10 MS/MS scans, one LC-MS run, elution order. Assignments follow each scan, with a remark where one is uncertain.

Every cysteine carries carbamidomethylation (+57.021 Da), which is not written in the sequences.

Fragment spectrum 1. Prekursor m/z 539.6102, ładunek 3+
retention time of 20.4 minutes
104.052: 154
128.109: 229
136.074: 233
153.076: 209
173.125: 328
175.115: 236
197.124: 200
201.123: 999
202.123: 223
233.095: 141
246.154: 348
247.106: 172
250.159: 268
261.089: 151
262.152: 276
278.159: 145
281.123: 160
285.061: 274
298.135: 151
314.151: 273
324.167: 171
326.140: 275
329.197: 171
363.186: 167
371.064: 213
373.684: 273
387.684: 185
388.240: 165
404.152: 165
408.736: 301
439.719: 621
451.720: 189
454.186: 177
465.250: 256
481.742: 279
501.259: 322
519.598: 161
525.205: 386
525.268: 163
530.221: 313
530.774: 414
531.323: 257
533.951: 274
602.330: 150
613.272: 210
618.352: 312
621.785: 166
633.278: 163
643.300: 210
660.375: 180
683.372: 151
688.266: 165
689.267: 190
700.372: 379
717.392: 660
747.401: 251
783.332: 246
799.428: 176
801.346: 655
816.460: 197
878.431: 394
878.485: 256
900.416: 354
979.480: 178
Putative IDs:
  SHGQDYLVGNK[+43.0058]LSR - 0.90
Theoretical neutral mass: 1615.8067 Da; Bond coverage: 8 of 13; Order not shown by the fragments: S1-D5, N10-K11
Fragment matches:
175.115	y1
262.152	y2
660.375	y5
717.392	y6
816.460	y7
408.736	y7²⁺
525.205	b5
688.266	b6
801.346	b7
900.416	b8
621.785	b11²⁺
700.372	y6-NH3
799.428	y7-NH3
783.332	b7-H2O
613.272	b11-NH3²⁺
136.074	imm(Y)

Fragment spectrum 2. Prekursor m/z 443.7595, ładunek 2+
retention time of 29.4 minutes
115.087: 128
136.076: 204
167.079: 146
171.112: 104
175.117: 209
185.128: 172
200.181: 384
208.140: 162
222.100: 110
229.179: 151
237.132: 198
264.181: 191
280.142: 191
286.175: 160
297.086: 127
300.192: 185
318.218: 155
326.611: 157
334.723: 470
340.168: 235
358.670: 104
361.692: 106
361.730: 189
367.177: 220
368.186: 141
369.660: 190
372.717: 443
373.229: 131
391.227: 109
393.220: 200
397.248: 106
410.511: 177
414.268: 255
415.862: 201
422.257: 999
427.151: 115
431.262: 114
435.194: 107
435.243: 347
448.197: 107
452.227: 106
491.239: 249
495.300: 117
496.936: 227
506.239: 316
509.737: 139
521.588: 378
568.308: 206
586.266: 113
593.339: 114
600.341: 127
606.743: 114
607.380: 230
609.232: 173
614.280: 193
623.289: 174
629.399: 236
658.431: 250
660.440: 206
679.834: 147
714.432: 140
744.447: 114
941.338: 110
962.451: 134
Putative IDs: none found

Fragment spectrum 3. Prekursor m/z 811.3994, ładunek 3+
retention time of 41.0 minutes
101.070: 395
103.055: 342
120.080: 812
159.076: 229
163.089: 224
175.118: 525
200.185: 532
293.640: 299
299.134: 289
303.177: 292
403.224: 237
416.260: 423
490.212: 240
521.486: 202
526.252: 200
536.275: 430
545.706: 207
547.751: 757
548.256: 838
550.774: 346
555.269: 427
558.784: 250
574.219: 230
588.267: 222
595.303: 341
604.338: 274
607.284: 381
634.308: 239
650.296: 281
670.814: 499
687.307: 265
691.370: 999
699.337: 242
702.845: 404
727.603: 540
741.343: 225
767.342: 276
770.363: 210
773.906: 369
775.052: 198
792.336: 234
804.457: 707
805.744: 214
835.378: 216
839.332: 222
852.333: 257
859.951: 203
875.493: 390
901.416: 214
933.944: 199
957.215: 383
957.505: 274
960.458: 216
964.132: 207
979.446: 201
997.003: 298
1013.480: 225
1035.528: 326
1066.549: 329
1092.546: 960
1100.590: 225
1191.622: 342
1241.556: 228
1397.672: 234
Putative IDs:
  [+43.0058]-FLHNPDAAQGFVGCALSSTIQR - 0.75
Fragment matches:
175.118	y1
303.177	y2
416.260	y3
604.338	y5
691.370	y6
804.457	y7
875.493	y8
1035.528	y9
1092.546	y10
1191.622	y11
555.269	b4
767.342	b6
547.751	b10²⁺
1241.556	b11
670.814	b12²⁺
1397.672	b13
699.337	b13²⁺
634.308	b5-H2O
163.089	a1
101.070	imm(Q)
120.080	imm(F)
548.256	b10²⁺ iso1

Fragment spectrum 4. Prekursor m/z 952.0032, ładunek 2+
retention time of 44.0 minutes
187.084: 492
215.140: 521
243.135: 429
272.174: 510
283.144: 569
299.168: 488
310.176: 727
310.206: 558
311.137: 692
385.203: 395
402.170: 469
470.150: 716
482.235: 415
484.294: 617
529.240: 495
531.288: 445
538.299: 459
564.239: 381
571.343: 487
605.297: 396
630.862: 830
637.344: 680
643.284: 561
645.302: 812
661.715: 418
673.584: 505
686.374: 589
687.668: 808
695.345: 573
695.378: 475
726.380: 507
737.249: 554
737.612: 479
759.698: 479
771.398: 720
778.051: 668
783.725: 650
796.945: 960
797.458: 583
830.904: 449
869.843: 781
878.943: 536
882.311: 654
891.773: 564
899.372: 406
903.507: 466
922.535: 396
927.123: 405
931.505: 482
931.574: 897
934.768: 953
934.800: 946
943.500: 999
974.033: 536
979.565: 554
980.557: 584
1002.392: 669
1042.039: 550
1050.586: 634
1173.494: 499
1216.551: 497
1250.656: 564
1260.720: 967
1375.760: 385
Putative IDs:
  FYAFNPLAGGLLTGK[+43.0058]YK - 0.85
Theoretical neutral mass: 1902.0040 Da; Bond coverage: 9 of 16; Protein: Aldo-keto reductase family 7 member A3 (AKR7A3, O95154); Protein positions: 194-210; Order not shown by the fragments: F1-Y2, A3-F4, P6-L7, G10-T13, G14-K15
Fragment matches:
310.176	y2
538.299	y4
922.535	y8
979.565	y9
1050.586	y10
1260.720	y12
630.862	y12²⁺
796.945	y15²⁺
311.137	b2
529.240	b4
643.284	b5
878.943	b16²⁺
283.144	a2
943.500	parent-NH3²⁺
299.168	internal-LAGG

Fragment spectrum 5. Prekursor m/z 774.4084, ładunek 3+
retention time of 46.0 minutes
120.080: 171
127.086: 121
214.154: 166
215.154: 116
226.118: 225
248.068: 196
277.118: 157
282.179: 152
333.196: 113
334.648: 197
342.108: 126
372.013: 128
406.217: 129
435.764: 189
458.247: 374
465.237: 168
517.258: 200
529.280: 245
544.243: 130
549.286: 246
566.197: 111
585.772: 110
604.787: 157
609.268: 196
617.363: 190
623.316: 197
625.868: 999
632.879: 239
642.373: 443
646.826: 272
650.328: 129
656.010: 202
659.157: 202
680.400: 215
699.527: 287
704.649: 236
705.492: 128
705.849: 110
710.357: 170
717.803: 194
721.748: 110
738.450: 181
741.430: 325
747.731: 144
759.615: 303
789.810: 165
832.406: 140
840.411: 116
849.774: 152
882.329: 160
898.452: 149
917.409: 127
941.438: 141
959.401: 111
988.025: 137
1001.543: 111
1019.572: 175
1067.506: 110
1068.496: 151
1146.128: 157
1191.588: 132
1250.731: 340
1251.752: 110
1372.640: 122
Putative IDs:
  FELSCYSLAPQIK[+43.0058]VIAPWR - 0.40
Fragment matches:
458.247	y3
529.280	y4
642.373	y5
741.430	y6
1250.731	y10
625.868	y10²⁺
277.118	b2
840.411	b14²⁺
617.363	y10-NH3²⁺
282.179	internal-LAP
120.080	imm(F)

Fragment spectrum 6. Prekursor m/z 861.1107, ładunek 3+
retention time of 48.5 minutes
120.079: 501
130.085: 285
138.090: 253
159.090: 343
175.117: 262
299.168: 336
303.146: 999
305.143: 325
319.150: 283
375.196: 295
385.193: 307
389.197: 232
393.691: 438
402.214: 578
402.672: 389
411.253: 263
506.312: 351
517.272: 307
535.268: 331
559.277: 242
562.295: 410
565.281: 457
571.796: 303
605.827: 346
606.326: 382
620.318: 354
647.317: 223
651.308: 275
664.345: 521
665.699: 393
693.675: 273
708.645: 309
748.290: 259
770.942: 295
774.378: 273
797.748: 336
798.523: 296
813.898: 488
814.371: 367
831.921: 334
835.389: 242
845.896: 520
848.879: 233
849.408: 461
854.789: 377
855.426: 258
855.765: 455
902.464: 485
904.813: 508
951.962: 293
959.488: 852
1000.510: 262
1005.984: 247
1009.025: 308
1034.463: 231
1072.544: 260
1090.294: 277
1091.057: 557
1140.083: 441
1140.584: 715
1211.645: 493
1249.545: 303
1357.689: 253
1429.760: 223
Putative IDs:
  [+43.0058]-MKVYVPTGFSAFPFELLHTPEK - 0.20
  MK[+43.0058]VYVPTGFSAFPFELLHTPEK - 0.15
Positional isomers that this scan does not fully resolve.
Fragment matches (first sequence):
605.827	y10²⁺
1357.689	y11
831.921	y14²⁺
959.488	y17²⁺
1009.025	y18²⁺
1140.083	y20²⁺
303.146	b2
402.214	b3
565.281	b4
664.345	b5
130.085	y1-NH3
902.464	y16-NH3²⁺
1000.510	y18-NH3²⁺
385.193	b3-NH3
647.317	b5-NH3
855.426	parent-NH3³⁺
120.079	imm(F)
606.326	y10²⁺ iso1
855.765	parent-NH3³⁺ iso1
1140.584	y20²⁺ iso1

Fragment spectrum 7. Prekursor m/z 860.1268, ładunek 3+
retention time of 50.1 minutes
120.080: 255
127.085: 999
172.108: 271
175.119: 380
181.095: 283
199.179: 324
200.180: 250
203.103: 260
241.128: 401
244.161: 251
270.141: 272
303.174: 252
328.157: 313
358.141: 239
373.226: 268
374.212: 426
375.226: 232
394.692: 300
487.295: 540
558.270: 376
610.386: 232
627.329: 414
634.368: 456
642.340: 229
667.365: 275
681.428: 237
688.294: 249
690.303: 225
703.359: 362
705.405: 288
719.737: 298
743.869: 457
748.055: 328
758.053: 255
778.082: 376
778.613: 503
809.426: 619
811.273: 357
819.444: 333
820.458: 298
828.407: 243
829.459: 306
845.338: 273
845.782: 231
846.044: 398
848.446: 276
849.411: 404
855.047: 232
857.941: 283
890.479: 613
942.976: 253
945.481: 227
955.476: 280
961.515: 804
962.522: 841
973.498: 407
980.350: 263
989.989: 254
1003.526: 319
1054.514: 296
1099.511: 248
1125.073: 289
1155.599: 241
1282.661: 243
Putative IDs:
  ILTTNTWSSELSK[+43.0058]LAANAFLAQR - 0.30
  [+43.0058]-ILTTNTWSSELSKLAANAFLAQR - 0.05
Positional isomers that this scan does not fully resolve.
Fragment matches (first sequence):
175.119	y1
303.174	y2
374.212	y3
487.295	y4
634.368	y5
705.405	y6
819.444	y7
890.479	y8
961.515	y9
809.426	b14²⁺
627.329	b6-NH3
743.869	b13-H2O²⁺
199.179	a2
328.157	internal-AANA
120.080	imm(F)
962.522	y9 iso1

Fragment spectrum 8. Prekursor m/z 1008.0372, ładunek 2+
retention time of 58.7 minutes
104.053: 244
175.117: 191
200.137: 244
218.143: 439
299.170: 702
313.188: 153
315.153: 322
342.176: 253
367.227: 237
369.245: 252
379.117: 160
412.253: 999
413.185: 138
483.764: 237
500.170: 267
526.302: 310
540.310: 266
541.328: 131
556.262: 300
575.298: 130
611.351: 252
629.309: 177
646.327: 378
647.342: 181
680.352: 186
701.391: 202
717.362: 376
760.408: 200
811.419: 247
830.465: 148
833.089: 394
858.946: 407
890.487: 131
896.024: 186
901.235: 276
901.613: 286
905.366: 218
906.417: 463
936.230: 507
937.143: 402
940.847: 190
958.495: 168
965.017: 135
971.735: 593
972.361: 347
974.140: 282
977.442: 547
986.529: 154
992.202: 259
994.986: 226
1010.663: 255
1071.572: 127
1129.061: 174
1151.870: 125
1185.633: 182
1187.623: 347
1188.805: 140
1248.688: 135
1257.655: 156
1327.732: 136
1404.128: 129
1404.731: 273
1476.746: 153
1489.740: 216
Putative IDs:
  [+43.0058]-IAALQAFADQLIAAGHYAK - 0.85
Theoretical neutral mass: 2014.0636 Da; Bond coverage: 9 of 18; Protein: Spectrin alpha chain, non-erythrocytic 1 (SPTAN1, Q13813); Protein positions: 1501-1519; Order not shown by the fragments: I1-A3, A8-L11, G15-K19
Fragment matches:
575.298	y5
646.327	y6
717.362	y7
830.465	y8
1257.655	y12
1404.731	y13
858.946	y16²⁺
299.170	b3
412.253	b4
540.310	b5
611.351	b6
1185.633	b11
629.309	y6-NH3
200.137	a2
313.188	internal-ALQ

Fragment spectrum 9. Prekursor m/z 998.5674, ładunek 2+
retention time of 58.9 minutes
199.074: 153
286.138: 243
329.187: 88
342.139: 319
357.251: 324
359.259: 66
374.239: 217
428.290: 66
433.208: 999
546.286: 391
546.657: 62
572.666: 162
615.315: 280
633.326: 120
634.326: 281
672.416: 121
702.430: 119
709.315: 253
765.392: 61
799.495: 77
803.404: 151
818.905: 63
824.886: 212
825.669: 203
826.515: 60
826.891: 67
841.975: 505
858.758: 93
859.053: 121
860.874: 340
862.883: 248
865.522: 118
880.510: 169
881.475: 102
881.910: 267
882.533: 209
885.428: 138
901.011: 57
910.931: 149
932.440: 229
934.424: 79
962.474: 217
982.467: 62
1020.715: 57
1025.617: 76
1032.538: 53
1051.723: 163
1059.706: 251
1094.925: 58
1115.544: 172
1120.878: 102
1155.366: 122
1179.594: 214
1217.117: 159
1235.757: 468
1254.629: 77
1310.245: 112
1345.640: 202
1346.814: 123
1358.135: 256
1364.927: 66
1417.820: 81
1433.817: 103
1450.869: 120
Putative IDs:
  [+43.0058]-EIFLSQPILLELEAPLK - 0.90
Theoretical neutral mass: 1995.1292 Da; Bond coverage: 8 of 16; Order not shown by the fragments: E1-I2, P7-I8, L9-E13, P15-K17
Fragment matches:
357.251	y3
428.290	y4
1025.617	y9
1235.757	y11
1450.869	y13
286.138	b2
433.208	b3
546.286	b4
633.326	b5
1346.814	y12-NH3
1433.817	y13-NH3
615.315	b5-H2O

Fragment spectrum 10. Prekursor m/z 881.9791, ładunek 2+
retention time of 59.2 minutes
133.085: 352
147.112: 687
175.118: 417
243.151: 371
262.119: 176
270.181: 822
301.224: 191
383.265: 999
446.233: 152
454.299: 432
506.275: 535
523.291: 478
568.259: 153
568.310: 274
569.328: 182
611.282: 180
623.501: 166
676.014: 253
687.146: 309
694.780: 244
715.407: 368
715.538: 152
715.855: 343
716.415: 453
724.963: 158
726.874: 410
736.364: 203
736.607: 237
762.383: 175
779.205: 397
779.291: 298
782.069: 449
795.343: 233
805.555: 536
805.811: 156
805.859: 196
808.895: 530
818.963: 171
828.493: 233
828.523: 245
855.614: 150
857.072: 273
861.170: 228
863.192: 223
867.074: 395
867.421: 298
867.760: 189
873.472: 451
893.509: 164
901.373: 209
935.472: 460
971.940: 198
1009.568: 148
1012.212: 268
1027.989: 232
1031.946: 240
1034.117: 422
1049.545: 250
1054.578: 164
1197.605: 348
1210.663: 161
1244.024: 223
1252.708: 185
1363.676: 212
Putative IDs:
  [+43.0058]-ILLANFLAQTEALM[+15.9949]R - 0.90
Theoretical neutral mass: 1761.9447 Da; Bond coverage: 8 of 14; Protein: Glucose-6-phosphate isomerase (GPI, P06744); Protein positions: 424-438; Order not shown by the fragments: I1-L2, N5-F6, A8-Q9, T10-E11, A12-M14
Fragment matches:
175.118	y1
506.275	y4
736.364	y6
935.472	y8
270.181	b2
383.265	b3
454.299	b4
715.407	b6
828.493	b7
1363.676	y12-NH3
1009.568	b9-H2O
873.472	parent-NH3²⁺

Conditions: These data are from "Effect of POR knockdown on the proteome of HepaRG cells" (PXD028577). Source species: Homo sapiens. Sample details: strain: HepaRG; material: differentiated HepaRG cells. Digestion protease: trypsin. Acquisition instrument: 6550 iFunnel Q-TOF LC/MS.